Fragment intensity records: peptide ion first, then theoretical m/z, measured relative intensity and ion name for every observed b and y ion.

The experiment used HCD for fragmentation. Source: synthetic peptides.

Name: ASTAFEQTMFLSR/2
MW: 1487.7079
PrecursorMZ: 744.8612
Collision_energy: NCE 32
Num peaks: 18
159.076 5 b2
175.119 26 y1
260.124 12 b3
262.151 57 y2
331.161 10 b4
375.235 23 y3
441.729 1 y7++
478.230 3 b5
522.303 25 y4
579.784 4 y9++
653.344 30 y5
735.331 4 b7
754.392 46 y6
882.450 62 y7
1011.493 100 y8
1158.561 97 y9
1229.598 32 y10
1330.646 9 y11

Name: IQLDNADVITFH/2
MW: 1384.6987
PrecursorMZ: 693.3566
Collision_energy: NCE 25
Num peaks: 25
156.077 11 y1
242.150 100 b2
303.145 6 y2
355.234 12 b3
404.193 17 y3
458.730 1 y8++
470.261 3 b4
516.243 1 y9++
517.277 9 y4
572.785 3 y10++
584.304 1 b5
616.345 4 y5
636.815 8 y11++
655.341 1 b6
731.372 6 y6
770.368 1 b7
802.409 4 y7
869.436 1 b8
916.452 5 y8
982.520 1 b9
1031.479 12 y9
1083.568 1 b10
1144.563 34 y10
1230.636 1 b11
1272.622 1 y11

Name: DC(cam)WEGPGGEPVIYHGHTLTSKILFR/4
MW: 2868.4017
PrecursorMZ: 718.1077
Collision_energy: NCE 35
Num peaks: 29
175.119 80 y1
226.155 4 y5+++
276.065 100 b2
322.187 6 y2
382.245 2 y6++
435.271 8 y3
462.144 15 b3
539.835 4 y9++
548.355 8 y4
562.654 2 y14+++
591.187 6 b4
608.364 4 y10++
628.028 10 y16+++
636.875 11 y11++
705.404 24 y12++
741.408 23 y20+++
760.415 15 y21+++
763.482 7 y6
786.936 26 y13++
843.478 20 y14++
864.530 13 y7
893.012 6 y15++
941.539 73 y16++
977.614 9 y8
1034.571 8 y18++
1063.081 18 y19++
1078.662 8 y9
1111.608 4 y20++
1272.742 11 y11

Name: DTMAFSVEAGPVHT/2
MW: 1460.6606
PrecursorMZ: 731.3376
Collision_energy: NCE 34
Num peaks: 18
120.066 8 y1
217.082 71 b2
257.124 100 y2
348.122 66 b3
356.193 3 y3
405.211 3 y8++
419.159 61 b4
453.246 43 y4
510.267 59 y5
566.228 6 b5
581.304 46 y6
653.260 3 b6
710.347 38 y7
809.415 25 y8
896.447 57 y9
1043.516 39 y10
1114.553 18 y11
1245.593 3 y12

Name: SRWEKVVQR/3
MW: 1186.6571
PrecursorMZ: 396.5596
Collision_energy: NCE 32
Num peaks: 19
175.119 23 y1
201.627 1 y3++
244.140 18 b2
251.161 2 y4++
303.178 29 y2
315.208 3 y5++
344.182 2 b5++
393.716 20 b6++
402.246 100 y3
430.220 13 b3
443.251 1 b7++
472.769 1 y7++
501.314 56 y4
507.280 1 b8++
559.262 43 b4
629.409 7 y5
687.357 43 b5
758.452 4 y6
786.426 2 b6

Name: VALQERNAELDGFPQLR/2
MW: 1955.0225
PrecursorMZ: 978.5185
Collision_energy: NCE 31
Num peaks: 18
171.113 2 b2
175.119 16 y1
288.203 2 y2
513.314 10 y4
708.373 12 y12++
717.404 100 y6
811.442 2 b7
832.431 5 y7
882.479 2 b8
893.466 2 y15++
945.515 8 y8
1011.522 7 b9
1074.558 2 y9
1145.595 2 y10
1239.633 59 b11
1259.638 7 y11
1415.739 5 y12
1443.723 8 b13

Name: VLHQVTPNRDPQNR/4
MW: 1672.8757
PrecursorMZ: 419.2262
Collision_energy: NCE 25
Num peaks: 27
175.119 1 y1
213.160 1 b2
239.642 1 b4++
257.640 1 y4++
289.162 1 y2
289.176 1 b5++
332.837 7 y8+++
339.700 6 b6++
350.219 2 b3
366.520 1 y9+++
393.204 1 y6++
417.220 1 y3
419.895 1 b11+++
450.226 4 y7++
478.277 6 b4
487.915 8 y12+++
498.752 100 y8++
514.273 15 y4
525.610 11 y13+++
549.276 7 y9++
577.346 8 b5
580.812 1 b10++
598.810 2 y10++
629.300 1 y5
662.839 6 y11++
678.393 1 b6
731.369 1 y12++

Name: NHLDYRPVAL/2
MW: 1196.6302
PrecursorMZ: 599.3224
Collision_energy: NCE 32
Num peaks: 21
132.102 4 y1
203.139 5 y2
252.109 100 b2
302.207 1 y3
365.193 17 b3
399.260 7 y4
400.196 1 b6++
448.722 1 b7++
480.220 8 b4
498.257 6 b8++
533.775 5 b9++
542.301 37 y9++
555.361 6 y5
643.283 1 b5
718.425 60 y6
799.385 3 b6
833.452 54 y7
946.536 54 y8
995.506 1 b8
1066.543 1 b9
1083.595 1 y9

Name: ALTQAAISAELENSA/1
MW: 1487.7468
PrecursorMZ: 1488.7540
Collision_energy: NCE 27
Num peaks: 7
485.272 36 b5
556.309 100 b6
669.393 75 b7
820.368 22 y8
827.462 23 b9
956.505 56 b10
1069.589 18 b11

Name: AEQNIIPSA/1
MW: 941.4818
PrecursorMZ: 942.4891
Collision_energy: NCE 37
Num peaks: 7
177.087 4 y2
201.087 49 b2
274.140 42 y3
329.146 56 b3
387.224 9 y4
443.188 100 b4
556.273 79 b5

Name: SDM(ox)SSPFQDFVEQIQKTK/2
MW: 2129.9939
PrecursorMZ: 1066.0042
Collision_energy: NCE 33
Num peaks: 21
147.113 24 y1
203.066 10 b2
248.160 31 y2
350.102 71 b3
376.255 46 y3
437.134 13 b4
504.314 53 y4
524.166 15 b5
617.398 32 y5
745.457 42 y6
804.425 74 y13++
847.941 16 y14++
874.499 81 y7
964.975 14 y16++
973.568 44 y8
1120.636 52 y9
1235.663 68 y10
1363.722 23 y11
1510.790 23 y12
1607.843 100 y13
1694.875 17 y14